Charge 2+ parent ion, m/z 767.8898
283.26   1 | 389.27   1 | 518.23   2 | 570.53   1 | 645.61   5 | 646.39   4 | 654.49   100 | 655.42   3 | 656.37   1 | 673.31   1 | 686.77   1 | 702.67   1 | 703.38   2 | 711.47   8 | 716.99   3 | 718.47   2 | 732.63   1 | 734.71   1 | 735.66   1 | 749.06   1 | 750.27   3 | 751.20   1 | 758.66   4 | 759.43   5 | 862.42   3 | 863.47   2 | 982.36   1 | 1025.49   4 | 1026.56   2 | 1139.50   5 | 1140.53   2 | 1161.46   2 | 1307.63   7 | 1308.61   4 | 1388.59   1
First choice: INPANYSEKELEK
Chance of being right: 99%
Next best: n/a
Modifications: none
Molecular formula: C67H107N17O24
Theoretical neutral mass: 1533.7675 Da
Precursor error: -1.6 ppm
Matched intensity: 76%
Bonds covered: 7 of 12
Measured neutral mass: 1533.765 Da
Annotation:
283.26   1 = unassigned | 389.27   1 = unassigned | 518.23   2 = y4 | 570.53   1 = unassigned | 645.61   5 = unassigned | 646.39   4 = y5 | 654.49   100 = y11++ | 655.42   3 = unassigned | 656.37   1 = unassigned | 673.31   1 = b6 | 686.77   1 = unassigned | 702.67   1 = unassigned | 703.38   2 = unassigned | 711.47   8 = y12++ | 716.99   3 = unassigned | 718.47   2 = unassigned | 732.63   1 = unassigned | 734.71   1 = unassigned | 735.66   1 = unassigned | 749.06   1 = unassigned | 750.27   3 = unassigned | 751.20   1 = unassigned | 758.66   4 = unassigned | 759.43   5 = unassigned | 862.42   3 = y7 | 863.47   2 = y7 isotope | 982.36   1 = unassigned | 1025.49   4 = y8 | 1026.56   2 = y8 isotope | 1139.50   5 = y9 | 1140.53   2 = y9 isotope | 1161.46   2 = unassigned | 1307.63   7 = y11 | 1308.61   4 = y11 isotope | 1388.59   1 = unassigned

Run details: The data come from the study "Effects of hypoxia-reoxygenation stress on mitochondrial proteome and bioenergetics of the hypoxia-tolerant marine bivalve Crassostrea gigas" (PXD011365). This sample is of Magallana gigas origin. Sample details: material: gill mitochondria; extract: phosphoprotein-enriched mitochondrial proteins. For digestion, trypsin was used. The fragment scans are low resolution (about ±0.5 m/z).